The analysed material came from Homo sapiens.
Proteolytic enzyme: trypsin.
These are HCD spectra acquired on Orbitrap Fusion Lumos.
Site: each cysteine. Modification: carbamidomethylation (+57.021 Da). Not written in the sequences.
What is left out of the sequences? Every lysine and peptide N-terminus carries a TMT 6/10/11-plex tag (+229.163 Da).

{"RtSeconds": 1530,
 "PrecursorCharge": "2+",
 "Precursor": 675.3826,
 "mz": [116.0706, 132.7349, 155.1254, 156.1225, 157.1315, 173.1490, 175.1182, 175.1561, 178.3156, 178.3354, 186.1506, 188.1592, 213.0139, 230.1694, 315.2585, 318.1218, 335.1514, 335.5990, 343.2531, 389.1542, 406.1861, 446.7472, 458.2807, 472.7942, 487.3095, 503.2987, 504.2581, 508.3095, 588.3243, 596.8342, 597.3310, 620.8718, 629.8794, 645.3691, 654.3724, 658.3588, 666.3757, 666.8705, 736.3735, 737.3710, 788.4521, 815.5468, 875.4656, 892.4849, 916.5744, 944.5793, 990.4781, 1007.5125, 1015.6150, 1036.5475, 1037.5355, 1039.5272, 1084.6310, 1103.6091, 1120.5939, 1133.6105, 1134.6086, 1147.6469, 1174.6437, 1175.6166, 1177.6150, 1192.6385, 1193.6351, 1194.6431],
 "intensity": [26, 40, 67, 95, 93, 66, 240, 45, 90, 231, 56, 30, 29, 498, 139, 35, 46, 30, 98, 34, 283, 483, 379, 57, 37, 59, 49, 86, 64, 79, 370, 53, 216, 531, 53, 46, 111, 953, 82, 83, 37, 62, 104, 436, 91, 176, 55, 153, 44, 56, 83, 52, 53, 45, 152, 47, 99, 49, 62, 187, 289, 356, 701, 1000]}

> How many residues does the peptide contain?
It contains 7 residues.

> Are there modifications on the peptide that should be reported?
Nope.

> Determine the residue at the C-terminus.
Arginine, written R.

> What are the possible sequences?
IDKEACR (firm)

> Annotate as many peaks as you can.
| m/z | ion |
|---|---|
| 175.1182 | y_1 |
| 230.1694 | cleaved tag |
| 315.2585 | a_1 |
| 318.1218 | y_2-NH3 |
| 335.1514 | y_2 |
| 343.2531 | b_1 |
| 389.1542 | y_3-NH3 |
| 406.1861 | y_3 |
| 446.7472 | y_5(2+) |
| 458.2807 | b_2 |
| 472.7942 | b_4(2+) |
| 504.2581 | y_6(2+) |
| 508.3095 | b_5(2+) |
| 588.3243 | b_6(2+) |
| 666.3757 | precursor-H2O(2+) |
| 666.8705 | precursor-NH3(2+) |
| 815.5468 | b_3 |
| 875.4656 | y_5-NH3 |
| 892.4849 | y_5 |
| 944.5793 | b_4 |
| 990.4781 | y_6-NH3 |
| 1007.5125 | y_6 |
| 1015.6150 | b_5 |

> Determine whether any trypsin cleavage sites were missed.
Yes, 1; the enzyme did not cut after K3.